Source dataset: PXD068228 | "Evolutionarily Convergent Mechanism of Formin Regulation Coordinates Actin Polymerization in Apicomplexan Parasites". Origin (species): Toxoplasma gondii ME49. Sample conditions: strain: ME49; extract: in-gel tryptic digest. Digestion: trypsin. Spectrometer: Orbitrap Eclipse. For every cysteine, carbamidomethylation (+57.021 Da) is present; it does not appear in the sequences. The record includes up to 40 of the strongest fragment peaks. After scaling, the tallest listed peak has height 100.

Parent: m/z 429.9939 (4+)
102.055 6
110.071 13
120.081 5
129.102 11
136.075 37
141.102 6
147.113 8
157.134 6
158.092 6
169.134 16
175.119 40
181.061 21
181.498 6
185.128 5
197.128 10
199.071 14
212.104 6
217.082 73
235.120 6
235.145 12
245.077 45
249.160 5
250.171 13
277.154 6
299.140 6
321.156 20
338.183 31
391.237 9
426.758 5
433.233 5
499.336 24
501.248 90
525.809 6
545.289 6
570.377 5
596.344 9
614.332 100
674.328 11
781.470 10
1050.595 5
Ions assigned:
175.119  y1
499.336  y4
250.171  y4^2
570.377  y5
781.470  y7
391.237  y7^2
426.758  y8^2
1050.595  y10
525.809  y10^2
433.233  b8^2
158.092  y1-17
141.102  a2
110.071  imm(H)
136.075  imm(Y)
Assignment: APVYVHPTAPNAPVKR, 0.90
Mods: none
Intensity explained: 26%
Cleavages seen: 6 of 15
Organism: Toxoplasma gondii
Residues whose order the peaks leave open: A1-H6, P7-T8, P10-N11, P13-K15